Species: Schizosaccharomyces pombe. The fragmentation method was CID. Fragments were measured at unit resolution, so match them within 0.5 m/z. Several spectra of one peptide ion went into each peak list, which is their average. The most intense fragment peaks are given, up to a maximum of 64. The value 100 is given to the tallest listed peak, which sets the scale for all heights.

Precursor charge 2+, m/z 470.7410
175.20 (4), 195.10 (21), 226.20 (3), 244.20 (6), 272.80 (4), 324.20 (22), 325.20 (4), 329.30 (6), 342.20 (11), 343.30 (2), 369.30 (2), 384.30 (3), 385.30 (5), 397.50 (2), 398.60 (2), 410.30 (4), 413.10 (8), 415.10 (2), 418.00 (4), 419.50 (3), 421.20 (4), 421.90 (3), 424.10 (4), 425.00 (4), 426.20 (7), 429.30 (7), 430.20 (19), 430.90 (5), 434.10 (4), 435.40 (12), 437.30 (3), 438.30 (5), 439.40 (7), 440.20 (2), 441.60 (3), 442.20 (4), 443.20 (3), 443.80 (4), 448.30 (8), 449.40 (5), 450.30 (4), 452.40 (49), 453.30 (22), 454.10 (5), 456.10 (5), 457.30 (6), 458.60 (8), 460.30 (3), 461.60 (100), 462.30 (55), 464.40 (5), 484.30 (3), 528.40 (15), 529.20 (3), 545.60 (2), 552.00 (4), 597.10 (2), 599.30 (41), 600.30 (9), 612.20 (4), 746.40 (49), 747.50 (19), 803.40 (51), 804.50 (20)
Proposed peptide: HGFAAQGPR
Reliability: very high
Intensity explained: 53%
What each peak is: 175.20 = y(1) | 195.10 = b(2) | 324.20 = b(3)-H2O | 329.30 = y(3) | 342.20 = b(3) | 457.30 = y(4) | 461.60 = prec-H2O++ | 484.30 = b(5) | 528.40 = y(5) | 599.30 = y(6) | 600.30 = y(6) isotope | 612.20 = b(6) | 746.40 = y(7) | 747.50 = y(7) isotope | 803.40 = y(8) | 804.50 = y(8) isotope